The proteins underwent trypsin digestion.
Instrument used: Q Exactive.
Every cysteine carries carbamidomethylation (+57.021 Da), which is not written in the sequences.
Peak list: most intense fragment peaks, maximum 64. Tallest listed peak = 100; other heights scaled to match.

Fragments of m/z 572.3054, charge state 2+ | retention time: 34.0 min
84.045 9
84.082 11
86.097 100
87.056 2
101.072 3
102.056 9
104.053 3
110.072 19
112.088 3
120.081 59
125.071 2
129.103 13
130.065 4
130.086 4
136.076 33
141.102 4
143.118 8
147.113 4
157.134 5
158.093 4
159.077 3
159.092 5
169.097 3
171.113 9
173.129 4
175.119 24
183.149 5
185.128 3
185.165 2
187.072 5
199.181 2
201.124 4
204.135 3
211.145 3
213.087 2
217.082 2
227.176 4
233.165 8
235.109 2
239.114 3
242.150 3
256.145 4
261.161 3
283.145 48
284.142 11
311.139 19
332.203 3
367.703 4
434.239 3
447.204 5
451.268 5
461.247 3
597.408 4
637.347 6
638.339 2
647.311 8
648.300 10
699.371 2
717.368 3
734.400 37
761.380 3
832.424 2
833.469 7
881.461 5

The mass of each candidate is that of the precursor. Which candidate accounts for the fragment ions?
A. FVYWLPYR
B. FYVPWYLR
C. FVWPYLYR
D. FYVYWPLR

The answer is FYVPWYLR, option B.

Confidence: 99%
Interpreted peaks: 86.097 immonium L/I | 112.088 immonium R-NH3 | 120.081 immonium F | 136.076 immonium Y | 158.093 y1-NH3 | 159.092 immonium W | 175.119 y1 | 256.145 internal PW-CO | 283.145 a2 | 284.142 internal PW | 311.139 b2 | 367.703 y5 2+ | 434.239 y3-NH3 | 447.204 internal PWY | 451.268 y3 | 637.347 y4 | 717.368 y5-NH3 | 734.400 y5 | 833.469 y6